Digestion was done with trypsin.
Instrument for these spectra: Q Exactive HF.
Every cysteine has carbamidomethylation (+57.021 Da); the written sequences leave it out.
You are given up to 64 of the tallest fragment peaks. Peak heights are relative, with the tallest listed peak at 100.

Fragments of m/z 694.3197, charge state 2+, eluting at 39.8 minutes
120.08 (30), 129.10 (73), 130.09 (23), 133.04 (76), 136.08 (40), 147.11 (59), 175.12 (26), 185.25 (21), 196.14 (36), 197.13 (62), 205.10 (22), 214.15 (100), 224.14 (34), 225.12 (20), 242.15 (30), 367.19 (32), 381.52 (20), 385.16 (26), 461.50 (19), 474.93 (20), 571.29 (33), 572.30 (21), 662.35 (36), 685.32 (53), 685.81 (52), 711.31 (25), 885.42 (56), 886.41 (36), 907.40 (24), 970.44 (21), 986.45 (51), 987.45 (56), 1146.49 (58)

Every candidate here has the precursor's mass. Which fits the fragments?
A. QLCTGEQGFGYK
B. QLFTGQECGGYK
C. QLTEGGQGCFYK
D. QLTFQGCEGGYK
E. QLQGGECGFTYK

Choice A (QLCTGEQGFGYK). How many b and y ions match? 7 for A, 4 for B, 3 for C, 4 for D and 3 for E.

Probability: 99%
Peak labels: 147.11 -> y1 +K, 367.19 -> y3 +GY, 571.29 -> y5 +GF, 885.42 -> y8 +GEQ, 986.45 -> y9 +T, 1146.49 -> y10 +C, 242.15 -> b2 +QL, 129.10 -> y1-H2O, 130.09 -> y1-NH3, 224.14 -> b2-H2O, 225.12 -> b2-NH3, 385.16 -> b3-NH3, 214.15 -> a2, 685.32 -> parent-H2O++, 685.81 -> parent-NH3++, 120.08 -> imm(F), 133.04 -> imm(C(cam)), 136.08 -> imm(Y), 987.45 -> y9 isotope